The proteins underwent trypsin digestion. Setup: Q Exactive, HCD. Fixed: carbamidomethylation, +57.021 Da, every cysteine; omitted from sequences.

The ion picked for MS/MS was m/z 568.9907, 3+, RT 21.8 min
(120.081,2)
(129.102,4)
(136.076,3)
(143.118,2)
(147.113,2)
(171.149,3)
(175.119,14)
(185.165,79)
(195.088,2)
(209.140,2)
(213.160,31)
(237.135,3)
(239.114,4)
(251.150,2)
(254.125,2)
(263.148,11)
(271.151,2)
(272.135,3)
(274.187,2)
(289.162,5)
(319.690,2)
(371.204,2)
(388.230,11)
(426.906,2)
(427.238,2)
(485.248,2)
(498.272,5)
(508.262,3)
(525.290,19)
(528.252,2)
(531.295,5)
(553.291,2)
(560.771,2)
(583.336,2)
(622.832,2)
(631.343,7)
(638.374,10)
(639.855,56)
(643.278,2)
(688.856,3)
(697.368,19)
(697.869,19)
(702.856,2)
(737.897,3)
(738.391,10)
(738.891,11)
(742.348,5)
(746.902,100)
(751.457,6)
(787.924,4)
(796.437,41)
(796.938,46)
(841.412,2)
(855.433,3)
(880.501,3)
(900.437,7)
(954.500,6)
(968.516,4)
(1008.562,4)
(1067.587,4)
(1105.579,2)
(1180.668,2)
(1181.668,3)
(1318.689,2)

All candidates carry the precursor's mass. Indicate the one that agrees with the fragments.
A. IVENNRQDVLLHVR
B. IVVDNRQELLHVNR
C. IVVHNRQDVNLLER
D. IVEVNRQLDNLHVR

Candidate B: IVVDNRQELLHVNR. Matched b and y ions: 6 for A, 18 for B, 6 for C and 8 for D.

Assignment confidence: 99%
Marked peaks: 746.902 (y12++), 185.165 (a2), 639.855 (y10++), 796.938 (y13++ isotope), 796.437 (y13++), 213.160 (b2), 697.869 (y11++ isotope), 525.290 (y4), 697.368 (y11++), 175.119 (y1), 388.230 (y3), 263.148 (y4++), 738.891 (y12-NH3++ isotope), 738.391 (y12-NH3++), 638.374 (y5), 631.343 (y10-NH3++), 751.457 (y6), 954.500 (b8), 289.162 (y2), 531.295 (y13+++), 498.272 (y12+++), 787.924 (y13-NH3++), 1067.587 (b9), 1008.562 (y8), 1181.668 (b10 isotope), 688.856 (y11-NH3++), 508.262 (y4-NH3), 272.135 (y2-NH3), 880.501 (y7), 237.135 (internal HV), 737.897 (y12-H2O++), 1180.668 (b10), 319.690 (y5++), 209.140 (internal HV-CO), 528.252 (internal NRQE), 485.248 (internal VDNR), 271.151 (y2-H2O), 371.204 (y3-NH3), 251.150 (internal LH)